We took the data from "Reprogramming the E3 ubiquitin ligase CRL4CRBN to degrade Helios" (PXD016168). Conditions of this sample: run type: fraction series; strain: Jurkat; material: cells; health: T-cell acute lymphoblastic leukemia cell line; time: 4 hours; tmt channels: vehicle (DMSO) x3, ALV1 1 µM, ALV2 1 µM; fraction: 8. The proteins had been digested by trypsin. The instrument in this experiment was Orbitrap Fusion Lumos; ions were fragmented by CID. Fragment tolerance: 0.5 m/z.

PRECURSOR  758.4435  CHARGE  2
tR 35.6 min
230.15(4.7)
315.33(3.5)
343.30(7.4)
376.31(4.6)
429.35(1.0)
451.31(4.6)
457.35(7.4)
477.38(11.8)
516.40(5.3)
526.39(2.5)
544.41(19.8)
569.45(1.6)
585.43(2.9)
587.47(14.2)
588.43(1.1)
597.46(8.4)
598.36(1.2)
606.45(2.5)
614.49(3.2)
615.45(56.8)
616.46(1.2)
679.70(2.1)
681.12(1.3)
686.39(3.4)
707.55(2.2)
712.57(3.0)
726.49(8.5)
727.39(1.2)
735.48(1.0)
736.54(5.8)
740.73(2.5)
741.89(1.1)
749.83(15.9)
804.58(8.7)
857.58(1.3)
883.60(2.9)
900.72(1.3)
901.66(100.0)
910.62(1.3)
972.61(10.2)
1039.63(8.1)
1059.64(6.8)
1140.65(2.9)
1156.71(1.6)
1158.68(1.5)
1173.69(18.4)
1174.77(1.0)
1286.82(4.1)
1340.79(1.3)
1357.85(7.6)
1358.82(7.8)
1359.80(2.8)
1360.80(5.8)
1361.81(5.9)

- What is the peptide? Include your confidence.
  [TMT6plex]-INSAPPTETK[TMT6plex] [very strong, 99%]

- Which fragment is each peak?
    315.33 a1
  343.30 b1
  376.31 y1
  429.35 a2
  451.31 y6++
  457.35 b2
  477.38 y2
  516.40 a3
  526.39 b3-H2O
  544.41 b3
  587.47 a4 or y9++
  597.46 b4-H2O
  606.45 y3
  615.45 b4
  616.46 b4 isotope
  707.55 y4
  712.57 b5
  749.83 parent-H2O++
  804.58 y5
  883.60 y6-H2O
  901.66 y6
  910.62 b7
  972.61 y7
  1039.63 b8
  1059.64 y8
  1140.65 b9
  1173.69 y9
  1174.77 y9 isotope

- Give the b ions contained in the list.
  b1, b2, b3, b4, b5, b7, b8 and b9.

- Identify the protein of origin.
  Bromodomain adjacent to zinc finger domain protein 1A (BAZ1A, Q9NRL2), residues 1318 to 1327.

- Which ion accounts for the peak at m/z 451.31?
  At m/z 451.31 the ion is y6++, which denotes the last 6 residues (PPTETK), charge 2+.